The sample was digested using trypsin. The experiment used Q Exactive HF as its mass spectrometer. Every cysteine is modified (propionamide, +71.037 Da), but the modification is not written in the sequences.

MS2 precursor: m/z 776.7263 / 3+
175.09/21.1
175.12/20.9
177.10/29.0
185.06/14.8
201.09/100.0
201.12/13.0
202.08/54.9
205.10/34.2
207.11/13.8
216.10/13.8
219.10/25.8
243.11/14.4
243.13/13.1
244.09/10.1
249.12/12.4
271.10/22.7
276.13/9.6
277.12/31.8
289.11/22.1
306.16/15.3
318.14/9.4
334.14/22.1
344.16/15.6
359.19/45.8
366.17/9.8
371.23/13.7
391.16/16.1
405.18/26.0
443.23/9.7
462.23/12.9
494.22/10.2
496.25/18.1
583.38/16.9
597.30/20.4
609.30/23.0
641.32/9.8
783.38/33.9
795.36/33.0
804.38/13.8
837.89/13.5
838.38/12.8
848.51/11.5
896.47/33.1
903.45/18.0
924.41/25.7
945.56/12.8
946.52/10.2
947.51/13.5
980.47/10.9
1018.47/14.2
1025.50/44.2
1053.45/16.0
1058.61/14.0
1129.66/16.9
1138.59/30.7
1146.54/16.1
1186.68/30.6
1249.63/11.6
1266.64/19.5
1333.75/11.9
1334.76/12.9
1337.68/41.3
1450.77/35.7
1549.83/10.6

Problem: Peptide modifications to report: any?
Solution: None.

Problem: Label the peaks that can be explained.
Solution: b2-NH3 185.06, b2 202.08, b3-H2O 271.10, b3 289.11, internal-TNQ 344.16, y3 359.19, internal-TNQV 443.23, y4 496.25, y5 597.30, y6 783.38, y7 896.47, y8 1025.50, y9 1138.59, y10-NH3 1249.63, y10 1266.64, y11 1337.68, y12 1450.77, y13 1549.83

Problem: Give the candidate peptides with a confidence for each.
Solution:
1. SNSFTNQVLAQIELWTHPDK, 99%

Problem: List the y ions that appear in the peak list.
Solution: y3, y4, y5, y6, y7, y8, y9, y10, y11, y12 and y13.

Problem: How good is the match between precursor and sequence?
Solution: The error is +1.1 ppm, given a calculated m/z of 776.7255.

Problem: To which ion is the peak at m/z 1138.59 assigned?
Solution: The peak at m/z 1138.59 is y9: the last 9 residues (IELWTHPDK), charge 1+.

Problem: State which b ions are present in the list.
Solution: b2 and b3.